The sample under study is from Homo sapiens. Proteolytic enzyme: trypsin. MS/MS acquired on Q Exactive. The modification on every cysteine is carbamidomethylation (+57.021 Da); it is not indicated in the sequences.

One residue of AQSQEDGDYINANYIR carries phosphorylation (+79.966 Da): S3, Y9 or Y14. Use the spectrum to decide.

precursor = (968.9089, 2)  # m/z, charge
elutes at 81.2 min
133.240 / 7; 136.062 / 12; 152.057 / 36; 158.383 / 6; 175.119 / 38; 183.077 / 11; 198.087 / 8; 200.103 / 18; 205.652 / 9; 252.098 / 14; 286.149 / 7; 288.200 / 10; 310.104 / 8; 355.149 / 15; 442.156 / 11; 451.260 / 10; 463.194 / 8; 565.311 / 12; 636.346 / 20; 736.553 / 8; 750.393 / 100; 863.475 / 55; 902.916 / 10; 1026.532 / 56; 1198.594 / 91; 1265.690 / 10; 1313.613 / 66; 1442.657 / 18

The modification sits at S3, so the peptide is AQS(ph)QEDGDYINANYIR. y8 at 1026.532, y10 at 1198.594 and y11 at 1313.613: consistent with S3, not with Y9. For y6 at 750.393, y10 at 1198.594 and y11 at 1313.613, S3 gives a match and placement on Y14 gives none.

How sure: very strong
Fragment ions:
y6 750.393
y10 1198.594
y11 1313.613
y8 1026.532
y7 863.475
y1 175.119
y5 636.346
y12 1442.657
b2 200.103
y4 565.311
b2-NH3 183.077
y2 288.200
y3 451.260
int. NANY 463.194